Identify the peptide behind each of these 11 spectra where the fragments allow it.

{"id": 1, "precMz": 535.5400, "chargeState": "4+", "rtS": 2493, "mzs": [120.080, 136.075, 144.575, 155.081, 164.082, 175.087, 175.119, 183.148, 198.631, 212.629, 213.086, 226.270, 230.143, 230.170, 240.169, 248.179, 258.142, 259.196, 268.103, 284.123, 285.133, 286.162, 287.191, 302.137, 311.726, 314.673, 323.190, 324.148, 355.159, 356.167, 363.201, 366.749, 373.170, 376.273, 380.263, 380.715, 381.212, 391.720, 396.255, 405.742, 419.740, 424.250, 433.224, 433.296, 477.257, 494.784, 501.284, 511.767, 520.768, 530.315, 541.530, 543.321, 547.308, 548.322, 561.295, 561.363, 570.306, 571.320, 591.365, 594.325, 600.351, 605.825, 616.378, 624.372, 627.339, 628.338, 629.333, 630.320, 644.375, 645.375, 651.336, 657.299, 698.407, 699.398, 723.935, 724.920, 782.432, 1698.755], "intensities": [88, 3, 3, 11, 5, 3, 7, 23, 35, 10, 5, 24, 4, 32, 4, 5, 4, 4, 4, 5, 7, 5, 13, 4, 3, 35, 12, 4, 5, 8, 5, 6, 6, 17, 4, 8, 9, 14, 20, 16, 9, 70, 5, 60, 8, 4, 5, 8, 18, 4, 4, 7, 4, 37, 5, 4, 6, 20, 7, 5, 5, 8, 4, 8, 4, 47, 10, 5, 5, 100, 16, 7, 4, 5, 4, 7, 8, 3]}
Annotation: imm. F (120.080), GP internal (155.081), b2²⁺ (212.629), PD internal (213.086), cleaved tag (230.170), SVA internal (258.142), a1 (259.196), HF internal (285.133), b3²⁺ (286.162), b1 (287.191), b4²⁺ (314.673), y4²⁺ (323.190), b5²⁺ (363.201), N[+0.9840]SVA internal (373.170), y1 (376.273), y5²⁺ (391.720), a2 (396.255), b6²⁺ (419.740), b2 (424.250), y2 (433.296), b7²⁺ (477.257), b8-H2O²⁺ (511.767), b8²⁺ (520.768), y3-H2O (530.315), a3 (543.321), y3 (548.322), b9-H2O²⁺ (561.295), b9²⁺ (570.306), b3 (571.320), b10²⁺ (605.825), b4 (628.338), y4 (645.375), y10²⁺ (651.336), y5 (782.432)
Top candidate: [+229.1629]-GHFGPIN[+0.9840]SVAFHPDGK[+229.1629]
ID confidence: 98%
Mods: a TMT 6/10/11-plex tag on the N-terminus, deamidation on N7 and a TMT 6/10/11-plex tag on K16
Neutral mass: 2138.131 Da
Stretches of unproven order: none

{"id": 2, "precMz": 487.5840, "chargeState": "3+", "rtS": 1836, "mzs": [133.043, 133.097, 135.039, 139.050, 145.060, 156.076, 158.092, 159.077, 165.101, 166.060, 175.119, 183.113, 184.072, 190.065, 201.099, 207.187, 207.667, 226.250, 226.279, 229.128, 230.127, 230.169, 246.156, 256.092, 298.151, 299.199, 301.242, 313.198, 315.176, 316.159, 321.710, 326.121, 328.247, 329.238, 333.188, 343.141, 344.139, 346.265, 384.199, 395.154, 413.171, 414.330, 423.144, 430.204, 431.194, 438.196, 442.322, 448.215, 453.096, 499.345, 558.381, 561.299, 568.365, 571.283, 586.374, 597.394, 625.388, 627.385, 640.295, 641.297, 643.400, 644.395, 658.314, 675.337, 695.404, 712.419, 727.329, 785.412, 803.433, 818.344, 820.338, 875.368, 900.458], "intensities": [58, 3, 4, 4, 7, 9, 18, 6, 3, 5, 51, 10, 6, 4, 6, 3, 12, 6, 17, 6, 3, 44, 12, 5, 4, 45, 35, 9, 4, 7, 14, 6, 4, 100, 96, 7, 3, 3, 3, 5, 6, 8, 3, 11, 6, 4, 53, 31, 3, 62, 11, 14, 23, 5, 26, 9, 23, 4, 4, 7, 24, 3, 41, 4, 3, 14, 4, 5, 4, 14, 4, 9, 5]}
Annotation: imm. C(cam) (133.043), GS internal (145.060), y1-NH3 (158.092), SA internal (159.077), y1 (175.119), y2-NH3 (229.128), cleaved tag (230.169), y2 (246.156), a1 (301.242), y3-H2O (315.176), y3-NH3 (316.159), b1 (329.238), y3 (333.188), a2 (414.330), y4-H2O (430.204), b2 (442.322), y4 (448.215), b3 (499.345), a4 (558.381), y5 (561.299), b4-H2O (568.365), b4 (586.374), b5-H2O (625.388), y6-NH3 (641.297), b5 (643.400), y6 (658.314), b6-H2O (785.412), b6 (803.433), y7 (818.344), y8 (875.368)
Top candidate: [+229.1629]-VIGSGC[+57.0215]N[-17.0265]LDSAR
ID confidence: 90%
Mods: a TMT 6/10/11-plex tag on the N-terminus, carbamidomethylation on C6 and ammonia loss on N7
Neutral mass: 1459.730 Da
Stretches of unproven order: none

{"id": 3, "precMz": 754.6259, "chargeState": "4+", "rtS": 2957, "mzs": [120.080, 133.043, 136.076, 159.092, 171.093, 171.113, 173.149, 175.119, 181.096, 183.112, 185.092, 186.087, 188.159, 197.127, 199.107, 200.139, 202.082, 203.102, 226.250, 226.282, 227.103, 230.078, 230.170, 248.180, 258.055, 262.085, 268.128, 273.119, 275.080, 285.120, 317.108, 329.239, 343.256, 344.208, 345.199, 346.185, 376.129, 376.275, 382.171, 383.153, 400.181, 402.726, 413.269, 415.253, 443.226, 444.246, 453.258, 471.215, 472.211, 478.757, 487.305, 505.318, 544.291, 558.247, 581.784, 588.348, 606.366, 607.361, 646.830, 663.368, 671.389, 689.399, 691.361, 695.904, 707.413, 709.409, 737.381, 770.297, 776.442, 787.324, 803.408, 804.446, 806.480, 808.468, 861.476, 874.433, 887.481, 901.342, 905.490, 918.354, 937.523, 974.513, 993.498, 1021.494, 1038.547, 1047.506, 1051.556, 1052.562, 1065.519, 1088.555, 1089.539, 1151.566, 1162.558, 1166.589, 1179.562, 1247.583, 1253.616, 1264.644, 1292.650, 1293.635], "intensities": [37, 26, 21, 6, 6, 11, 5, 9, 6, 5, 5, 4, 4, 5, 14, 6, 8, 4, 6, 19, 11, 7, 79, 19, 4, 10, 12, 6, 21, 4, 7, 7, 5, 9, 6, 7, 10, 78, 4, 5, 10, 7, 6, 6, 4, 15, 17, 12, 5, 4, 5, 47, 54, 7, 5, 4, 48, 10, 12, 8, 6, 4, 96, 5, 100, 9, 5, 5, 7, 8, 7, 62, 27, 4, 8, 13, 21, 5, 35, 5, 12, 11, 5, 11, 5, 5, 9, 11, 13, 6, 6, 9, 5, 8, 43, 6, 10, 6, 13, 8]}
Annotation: imm. F (120.080), imm. C(cam) (133.043), PT-CO internal (171.113), PT-H2O internal (181.096), TT-H2O internal (185.092), NA internal (186.087), PT internal (199.107), SN internal (202.082), TT internal (203.102), N[+0.9840]N internal (230.078), cleaved tag (230.170), TC[+57.0215] internal (262.085), SNA internal (273.119), C[+57.0215]N internal (275.080), SN[+0.9840]N internal (317.108), b1 (344.208), TC[+57.0215]N internal (376.129), y1 (376.275), PTSN internal (400.181), b2 (415.253), PTSNA internal (471.215), y2-H2O (487.305), y2 (505.318), b3 (544.291), PTSNAS internal (558.247), y3-H2O (588.348), y3 (606.366), a4 (663.368), y4-H2O (689.399), b4 (691.361), y4 (707.413), b5 (804.446), y5 (806.480), b6-H2O (887.481), b6 (905.490), y6 (937.523), b7-H2O (1047.506), y7 (1051.556), y7 iso1 (1052.562), b7 (1065.519), a8 (1151.566), y8 (1166.589), b8 (1179.562), y9 (1253.616), a9 (1264.644), b9 (1292.650)
Top candidate: [+229.1629]-NAEFLTC[+57.0215]NIPTSNASN[+0.9840]NMVTTEK[+229.1629]
ID confidence: 55%
Also possible: [+229.1629]-NAEFLTC[+57.0215]NIPTSNASNN[+0.9840]MVTTEK[+229.1629] (35%)
Positional isomers that this scan does not fully resolve.
Neutral mass: 3014.474 Da

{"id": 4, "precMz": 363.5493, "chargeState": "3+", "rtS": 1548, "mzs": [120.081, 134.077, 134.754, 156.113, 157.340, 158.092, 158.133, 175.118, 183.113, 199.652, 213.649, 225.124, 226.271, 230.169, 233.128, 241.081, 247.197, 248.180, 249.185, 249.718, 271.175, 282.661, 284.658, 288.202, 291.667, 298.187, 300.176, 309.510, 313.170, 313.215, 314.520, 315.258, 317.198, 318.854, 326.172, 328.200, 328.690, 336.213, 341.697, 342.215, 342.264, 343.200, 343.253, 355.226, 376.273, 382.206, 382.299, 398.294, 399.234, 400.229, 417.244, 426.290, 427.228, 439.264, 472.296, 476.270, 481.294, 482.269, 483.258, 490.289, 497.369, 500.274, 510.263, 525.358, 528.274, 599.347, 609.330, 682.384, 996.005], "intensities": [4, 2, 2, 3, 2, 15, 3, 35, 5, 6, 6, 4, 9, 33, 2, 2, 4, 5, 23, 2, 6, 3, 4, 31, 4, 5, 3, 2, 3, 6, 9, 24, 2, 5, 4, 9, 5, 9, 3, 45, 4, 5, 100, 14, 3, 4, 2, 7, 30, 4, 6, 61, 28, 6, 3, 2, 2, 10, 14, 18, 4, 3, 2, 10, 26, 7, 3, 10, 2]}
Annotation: y1-NH3 (158.092), y1 (175.118), VT[-18.0106] internal (183.113), cleaved tag (230.169), y2-NH3 (271.175), y2 (288.202), y5-NH3²⁺ (291.667), y5²⁺ (300.176), a1 (315.258), T[-18.0106]EI internal (326.172), p-CH4SO³⁺ (342.215), b1 (343.253), y3-H2O (399.234), y3 (417.244), b2-CH4SO (426.290), y4-H2O (482.269), y4-NH3 (483.258), b2 (490.289), y4 (500.274), b3-CH4SO (525.358), y5 (599.347), y6-CH4SO (682.384)
Top candidate: [+229.1629]-LM[+15.9949]VT[-18.0106]EIR
ID confidence: 70%
Also possible: [+229.1629]-LM[+15.9949]VTE[-18.0106]IR (15%)
Positional isomers that this scan does not fully resolve.
Neutral mass: 1087.626 Da

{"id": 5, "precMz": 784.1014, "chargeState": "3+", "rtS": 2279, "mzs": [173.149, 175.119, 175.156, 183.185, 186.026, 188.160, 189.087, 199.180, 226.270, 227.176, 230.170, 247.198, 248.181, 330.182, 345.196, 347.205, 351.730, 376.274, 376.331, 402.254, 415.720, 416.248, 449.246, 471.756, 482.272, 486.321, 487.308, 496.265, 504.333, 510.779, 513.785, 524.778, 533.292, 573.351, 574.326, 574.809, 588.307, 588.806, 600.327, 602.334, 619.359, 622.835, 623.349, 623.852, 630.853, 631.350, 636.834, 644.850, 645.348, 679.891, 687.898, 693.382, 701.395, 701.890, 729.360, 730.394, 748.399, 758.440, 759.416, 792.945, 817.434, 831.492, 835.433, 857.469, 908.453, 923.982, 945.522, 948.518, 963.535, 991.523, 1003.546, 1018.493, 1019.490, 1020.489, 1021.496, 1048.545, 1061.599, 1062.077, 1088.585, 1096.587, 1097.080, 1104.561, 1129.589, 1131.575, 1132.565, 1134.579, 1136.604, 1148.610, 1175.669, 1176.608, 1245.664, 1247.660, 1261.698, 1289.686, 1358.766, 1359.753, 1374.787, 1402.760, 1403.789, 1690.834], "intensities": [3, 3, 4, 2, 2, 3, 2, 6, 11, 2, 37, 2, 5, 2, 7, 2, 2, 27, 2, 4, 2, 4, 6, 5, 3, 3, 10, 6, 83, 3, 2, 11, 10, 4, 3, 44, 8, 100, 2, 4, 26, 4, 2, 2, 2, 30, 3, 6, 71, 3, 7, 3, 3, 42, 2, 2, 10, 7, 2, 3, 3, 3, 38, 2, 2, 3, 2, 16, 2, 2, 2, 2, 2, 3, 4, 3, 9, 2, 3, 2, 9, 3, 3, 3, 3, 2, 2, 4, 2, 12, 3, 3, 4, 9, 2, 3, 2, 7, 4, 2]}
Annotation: LL-CO internal (199.180), LL internal (227.176), cleaved tag (230.170), b1 (345.196), b2²⁺ (351.730), y1 (376.274), b3²⁺ (416.248), y2-H2O (486.321), y2-NH3 (487.308), b4²⁺ (496.265), y2 (504.333), b5²⁺ (524.778), b6²⁺ (588.806), y3-NH3 (602.334), y3 (619.359), b7-NH3²⁺ (636.834), b7²⁺ (645.348), b8-NH3²⁺ (693.382), b8²⁺ (701.890), y4-H2O (730.394), y4 (748.399), b9²⁺ (758.440), b10-H2O²⁺ (792.945), b3 (831.492), y5 (835.433), b11-H2O²⁺ (857.469), b12²⁺ (923.982), y6 (948.518), a4 (963.535), b4 (991.523), y13²⁺ (1003.546), b5 (1048.545), y7 (1061.599), a6 (1148.610), b6 (1176.608), a7 (1261.698), b7 (1289.686), y10 (1359.753), b8 (1402.760)
Top candidate: [+229.1629]-DK[+229.1629]EC[+57.0215]GQLLISEN[+0.9840]QK[+229.1629]
ID confidence: 99%
Mods: a TMT 6/10/11-plex tag on the N-terminus, a TMT 6/10/11-plex tag on K2, carbamidomethylation on C4, deamidation on N12 and a TMT 6/10/11-plex tag on K14
Neutral mass: 2349.282 Da
Stretches of unproven order: none

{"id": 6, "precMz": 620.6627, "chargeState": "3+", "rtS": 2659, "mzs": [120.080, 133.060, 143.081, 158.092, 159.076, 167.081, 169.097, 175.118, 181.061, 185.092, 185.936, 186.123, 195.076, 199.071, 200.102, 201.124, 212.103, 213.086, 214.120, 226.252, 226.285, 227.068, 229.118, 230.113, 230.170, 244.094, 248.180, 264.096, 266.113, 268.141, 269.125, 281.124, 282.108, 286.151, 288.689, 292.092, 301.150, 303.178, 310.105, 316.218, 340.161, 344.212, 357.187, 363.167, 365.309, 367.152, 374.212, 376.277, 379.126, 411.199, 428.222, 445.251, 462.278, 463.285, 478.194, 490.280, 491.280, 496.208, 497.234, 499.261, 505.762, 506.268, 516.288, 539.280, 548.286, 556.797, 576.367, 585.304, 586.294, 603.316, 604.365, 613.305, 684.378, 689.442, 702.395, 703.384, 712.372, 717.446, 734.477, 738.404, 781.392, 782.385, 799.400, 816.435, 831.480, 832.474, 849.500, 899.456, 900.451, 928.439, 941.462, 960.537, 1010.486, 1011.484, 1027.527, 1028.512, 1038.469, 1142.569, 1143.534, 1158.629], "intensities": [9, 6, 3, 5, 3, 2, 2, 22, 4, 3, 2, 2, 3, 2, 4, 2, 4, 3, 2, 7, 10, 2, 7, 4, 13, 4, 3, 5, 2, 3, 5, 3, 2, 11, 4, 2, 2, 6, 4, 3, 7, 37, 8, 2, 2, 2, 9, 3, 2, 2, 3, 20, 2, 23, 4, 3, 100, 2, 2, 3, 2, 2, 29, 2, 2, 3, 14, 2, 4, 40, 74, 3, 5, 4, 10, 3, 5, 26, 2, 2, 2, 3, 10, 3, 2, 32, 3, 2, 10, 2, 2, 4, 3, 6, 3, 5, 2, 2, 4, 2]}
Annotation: imm. F (120.080), AA internal (143.081), y1-NH3 (158.092), SA internal (159.076), y1 (175.118), TN[-17.0265]-H2O internal (181.061), TN[-17.0265] internal (199.071), AQ internal (200.102), LD-CO internal (201.124), QT-H2O internal (212.103), AAA internal (214.120), LD internal (229.118), QT internal (230.113), cleaved tag (230.170), DQ internal (244.094), y2-NH3 (286.151), SAAA internal (301.150), y2 (303.178), a1 (316.218), b1 (344.212), y3-NH3 (357.187), y3 (374.212), y4-NH3 (428.222), y4 (445.251), a2 (463.285), b2 (491.280), y5-NH3 (499.261), y5 (516.288), a3 (576.367), y6-H2O (585.304), y6-NH3 (586.294), y6 (603.316), b3 (604.365), y7-H2O (684.378), y7 (702.395), b4 (717.446), y8-H2O (781.392), y8-NH3 (782.385), y8 (799.400), b5 (832.474), y9 (900.451), b6 (960.537), y10-H2O (1010.486), y10-NH3 (1011.484), y10 (1028.512), y11 (1143.534)
Top candidate: [+229.1629]-NFILDQTN[-17.0265]VSAAAQR
ID confidence: 70%
Neutral mass: 1858.966 Da

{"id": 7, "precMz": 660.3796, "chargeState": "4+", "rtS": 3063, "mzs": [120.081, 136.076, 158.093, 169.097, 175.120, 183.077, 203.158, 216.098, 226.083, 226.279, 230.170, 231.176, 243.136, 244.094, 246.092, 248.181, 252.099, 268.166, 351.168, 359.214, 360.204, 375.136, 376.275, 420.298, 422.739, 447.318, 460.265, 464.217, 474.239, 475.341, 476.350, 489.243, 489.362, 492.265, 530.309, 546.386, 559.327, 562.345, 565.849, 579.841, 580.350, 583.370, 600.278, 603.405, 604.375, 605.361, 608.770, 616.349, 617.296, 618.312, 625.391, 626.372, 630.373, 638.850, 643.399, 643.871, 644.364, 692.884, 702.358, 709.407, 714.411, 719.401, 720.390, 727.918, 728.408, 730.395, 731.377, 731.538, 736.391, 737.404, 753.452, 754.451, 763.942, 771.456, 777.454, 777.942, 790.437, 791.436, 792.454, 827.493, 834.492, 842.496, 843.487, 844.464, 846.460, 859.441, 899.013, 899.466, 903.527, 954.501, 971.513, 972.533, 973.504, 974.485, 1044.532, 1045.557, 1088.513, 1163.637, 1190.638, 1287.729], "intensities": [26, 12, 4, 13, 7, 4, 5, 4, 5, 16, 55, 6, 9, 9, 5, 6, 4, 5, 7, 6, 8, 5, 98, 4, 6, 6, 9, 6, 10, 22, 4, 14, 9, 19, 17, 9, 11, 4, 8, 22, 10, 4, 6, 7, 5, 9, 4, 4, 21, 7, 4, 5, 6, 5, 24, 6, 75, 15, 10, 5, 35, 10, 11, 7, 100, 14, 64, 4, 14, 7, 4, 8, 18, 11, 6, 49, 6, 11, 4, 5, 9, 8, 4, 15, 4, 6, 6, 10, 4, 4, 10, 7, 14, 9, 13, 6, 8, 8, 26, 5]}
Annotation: PA internal (169.097), QN[-17.0265] internal (226.083), cleaved tag (230.170), IE internal (243.136), PAV internal (268.166), b1 (359.214), y1 (376.275), b2 (474.239), y2 (475.341), b5²⁺ (530.309), y3 (546.386), a3 (559.327), b6²⁺ (579.841), y4-H2O (625.391), y4-NH3 (626.372), y4 (643.399), b7²⁺ (644.364), b8²⁺ (692.884), b4 (702.358), b9-H2O²⁺ (719.401), b9²⁺ (728.408), y5 (771.456), b10²⁺ (777.942), y13²⁺ (790.437), b11²⁺ (834.492), y6 (842.496), b12²⁺ (899.013), y7-NH3 (954.501), b7 (1287.729)
Top candidate: [+229.1629]-EDLDK[+229.1629]VEPAVIEAQN[-17.0265]AVK[+229.1629]
ID confidence: 75%
Neutral mass: 2637.489 Da

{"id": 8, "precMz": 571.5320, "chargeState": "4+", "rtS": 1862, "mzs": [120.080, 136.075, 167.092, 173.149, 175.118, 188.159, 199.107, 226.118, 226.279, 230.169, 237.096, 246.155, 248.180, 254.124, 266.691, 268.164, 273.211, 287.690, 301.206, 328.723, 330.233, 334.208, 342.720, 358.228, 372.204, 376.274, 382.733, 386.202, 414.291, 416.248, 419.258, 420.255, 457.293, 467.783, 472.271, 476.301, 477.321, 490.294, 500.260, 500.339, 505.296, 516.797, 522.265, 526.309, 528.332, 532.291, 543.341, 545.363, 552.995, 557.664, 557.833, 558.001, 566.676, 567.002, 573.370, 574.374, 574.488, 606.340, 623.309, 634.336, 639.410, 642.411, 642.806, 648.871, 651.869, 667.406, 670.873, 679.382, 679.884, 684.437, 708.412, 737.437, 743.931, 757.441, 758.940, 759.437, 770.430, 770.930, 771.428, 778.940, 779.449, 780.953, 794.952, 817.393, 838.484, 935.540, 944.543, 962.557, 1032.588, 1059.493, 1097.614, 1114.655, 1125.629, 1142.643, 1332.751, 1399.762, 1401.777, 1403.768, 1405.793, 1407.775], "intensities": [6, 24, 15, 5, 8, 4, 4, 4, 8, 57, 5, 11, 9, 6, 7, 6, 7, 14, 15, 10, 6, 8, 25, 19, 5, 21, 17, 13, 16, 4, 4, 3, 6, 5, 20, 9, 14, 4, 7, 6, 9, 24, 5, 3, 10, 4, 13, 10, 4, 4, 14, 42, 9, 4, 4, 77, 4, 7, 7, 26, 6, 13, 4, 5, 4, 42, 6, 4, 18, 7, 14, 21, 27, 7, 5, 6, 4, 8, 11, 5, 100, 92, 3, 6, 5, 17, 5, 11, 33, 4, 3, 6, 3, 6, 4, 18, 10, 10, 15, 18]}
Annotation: imm. F (120.080), y1 (175.118), cleaved tag (230.169), y2 (246.155), a1 (330.233), b1 (358.228), b4²⁺ (386.202), b6²⁺ (500.260), b2 (505.296), y4 (522.265), a3 (606.340), y5 (623.309), b3 (634.336), y10²⁺ (642.806), y6 (817.393), y8 (1059.493)
Top candidate: [+229.1629]-QFEHLDPQNQH[+57.0215]TFEAR
ID confidence: 40%
Neutral mass: 2282.099 Da

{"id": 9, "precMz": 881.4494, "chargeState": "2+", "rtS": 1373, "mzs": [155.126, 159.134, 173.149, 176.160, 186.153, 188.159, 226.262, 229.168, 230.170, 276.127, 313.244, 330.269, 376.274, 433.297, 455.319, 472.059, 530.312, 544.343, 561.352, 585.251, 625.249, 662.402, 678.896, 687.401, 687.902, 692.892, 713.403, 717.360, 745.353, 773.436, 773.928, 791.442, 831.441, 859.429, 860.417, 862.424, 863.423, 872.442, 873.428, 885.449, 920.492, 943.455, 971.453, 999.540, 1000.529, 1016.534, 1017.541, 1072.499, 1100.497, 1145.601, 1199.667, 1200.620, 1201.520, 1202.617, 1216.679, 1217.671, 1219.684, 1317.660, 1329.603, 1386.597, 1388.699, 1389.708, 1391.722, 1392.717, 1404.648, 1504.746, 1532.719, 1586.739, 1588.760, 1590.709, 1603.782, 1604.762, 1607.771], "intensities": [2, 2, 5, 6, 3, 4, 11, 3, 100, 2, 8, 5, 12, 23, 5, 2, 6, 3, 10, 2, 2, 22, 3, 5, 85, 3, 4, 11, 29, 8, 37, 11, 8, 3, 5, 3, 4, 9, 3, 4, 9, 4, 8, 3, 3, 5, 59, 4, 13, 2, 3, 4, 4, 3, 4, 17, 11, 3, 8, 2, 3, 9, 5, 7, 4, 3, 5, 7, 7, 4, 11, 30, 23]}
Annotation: cleaved tag (230.170), y1 (376.274), y2 (433.297), y3 (561.352), PEETQ internal (585.251), y4 (662.402), a4 (717.360), b4 (745.353), y5-H2O (773.436), y5 (791.442), p-H2O²⁺ (872.442), y6 (920.492), a6 (943.455), b6 (971.453), y7-H2O (999.540), y7-NH3 (1000.529), y7 (1017.541), a7 (1072.499), b7 (1100.497), b8 (1201.520), b9 (1329.603), b10 (1386.597)
Top candidate: [+229.1629]-DGDK[+100.0160]PEETQGK[+229.1629]
ID confidence: 85%
Mods: a TMT 6/10/11-plex tag on the N-terminus, succinylation on K4 and a TMT 6/10/11-plex tag on K11
Neutral mass: 1760.884 Da
Stretches of unproven order: D1-K4

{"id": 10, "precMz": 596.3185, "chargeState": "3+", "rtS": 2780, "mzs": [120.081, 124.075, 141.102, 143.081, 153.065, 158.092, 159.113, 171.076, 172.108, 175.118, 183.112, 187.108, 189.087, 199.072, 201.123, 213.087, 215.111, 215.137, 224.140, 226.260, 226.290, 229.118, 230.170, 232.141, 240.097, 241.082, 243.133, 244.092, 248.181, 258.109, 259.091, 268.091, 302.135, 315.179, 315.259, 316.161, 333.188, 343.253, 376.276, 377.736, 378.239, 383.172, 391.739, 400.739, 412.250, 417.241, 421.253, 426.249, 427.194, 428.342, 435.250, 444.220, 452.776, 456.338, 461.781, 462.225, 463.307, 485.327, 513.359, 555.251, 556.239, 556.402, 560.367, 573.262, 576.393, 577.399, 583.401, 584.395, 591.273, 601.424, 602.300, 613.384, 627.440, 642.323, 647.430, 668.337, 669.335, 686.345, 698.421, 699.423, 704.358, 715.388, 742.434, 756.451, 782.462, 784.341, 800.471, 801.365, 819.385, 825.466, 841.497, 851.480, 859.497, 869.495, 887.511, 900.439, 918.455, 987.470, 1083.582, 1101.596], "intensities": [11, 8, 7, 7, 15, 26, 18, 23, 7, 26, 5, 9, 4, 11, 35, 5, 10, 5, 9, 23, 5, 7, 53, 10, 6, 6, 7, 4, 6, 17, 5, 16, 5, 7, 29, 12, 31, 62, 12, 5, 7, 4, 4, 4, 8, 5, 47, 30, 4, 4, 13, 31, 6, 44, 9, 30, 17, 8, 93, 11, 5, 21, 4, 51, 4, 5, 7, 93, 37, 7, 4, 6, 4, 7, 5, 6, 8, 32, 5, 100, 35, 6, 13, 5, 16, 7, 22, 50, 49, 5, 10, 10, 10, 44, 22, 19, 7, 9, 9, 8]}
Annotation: -
Top candidate: unknown
Neutral mass: 1785.934 Da

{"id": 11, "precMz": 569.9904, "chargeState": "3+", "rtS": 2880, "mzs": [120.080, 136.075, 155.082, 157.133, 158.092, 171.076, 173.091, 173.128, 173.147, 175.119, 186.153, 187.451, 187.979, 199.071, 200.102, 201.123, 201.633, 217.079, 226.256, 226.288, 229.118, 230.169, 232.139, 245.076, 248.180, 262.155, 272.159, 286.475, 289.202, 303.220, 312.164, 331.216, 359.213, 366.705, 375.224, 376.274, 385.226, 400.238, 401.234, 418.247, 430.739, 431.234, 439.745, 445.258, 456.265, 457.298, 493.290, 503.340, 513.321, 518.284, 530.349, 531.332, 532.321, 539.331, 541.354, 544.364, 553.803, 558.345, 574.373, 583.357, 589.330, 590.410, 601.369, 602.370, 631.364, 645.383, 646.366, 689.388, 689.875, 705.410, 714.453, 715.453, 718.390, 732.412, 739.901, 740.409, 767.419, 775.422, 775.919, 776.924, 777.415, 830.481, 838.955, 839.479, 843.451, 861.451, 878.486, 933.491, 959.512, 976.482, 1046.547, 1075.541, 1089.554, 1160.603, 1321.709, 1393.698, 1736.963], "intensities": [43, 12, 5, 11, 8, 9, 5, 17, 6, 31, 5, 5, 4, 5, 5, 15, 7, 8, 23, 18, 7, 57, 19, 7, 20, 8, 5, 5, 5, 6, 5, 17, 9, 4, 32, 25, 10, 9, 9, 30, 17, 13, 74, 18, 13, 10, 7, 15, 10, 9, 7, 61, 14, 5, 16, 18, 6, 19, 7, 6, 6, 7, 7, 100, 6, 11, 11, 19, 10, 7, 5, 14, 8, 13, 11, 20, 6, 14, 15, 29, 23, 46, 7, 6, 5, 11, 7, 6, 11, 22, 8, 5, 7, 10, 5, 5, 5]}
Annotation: imm. F (120.080), y1-NH3 (158.092), SL-CO internal (173.128), y1 (175.119), ES-H2O internal (199.071), SL internal (201.123), y3²⁺ (201.633), ES internal (217.079), LD internal (229.118), cleaved tag (230.169), y2 (232.139), DE internal (245.076), SLA internal (272.159), a1 (303.220), b1 (331.216), y6-NH3²⁺ (366.705), y6²⁺ (375.224), y3-NH3 (385.226), b2-H2O (400.238), b2 (418.247), y7-H2O²⁺ (430.739), y7-NH3²⁺ (431.234), y7²⁺ (439.745), a3 (503.340), b3-H2O (513.321), b3 (531.332), y9²⁺ (553.803), a4 (574.373), y10²⁺ (589.330), b4 (602.370), y5-NH3 (645.383), y12²⁺ (689.388), b5 (715.453), y6-NH3 (732.412), b12²⁺ (767.419), b6 (830.481), y7-NH3 (861.451), y7 (878.486), b7 (959.512), y8-NH3 (976.482), b8 (1046.547), y9-NH3 (1089.554), y10-NH3 (1160.603)
Top candidate: [+229.1629]-TSLALDESLFR[+14.0157]GR
ID confidence: 85%
Mods: a TMT 6/10/11-plex tag on the N-terminus and methylation on R11
Neutral mass: 1706.949 Da
Stretches of unproven order: L9-F10

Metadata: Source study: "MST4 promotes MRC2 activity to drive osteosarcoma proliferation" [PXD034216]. The sample was sourced from Homo sapiens. Conditions of this sample: strain: SaOS-2; material: osteosarcoma cells; tmt mix: MST4 overexpression and empty vector control, three replicates each. The digestion used trypsin. Spectra from Orbitrap Fusion, fragmentation method HCD.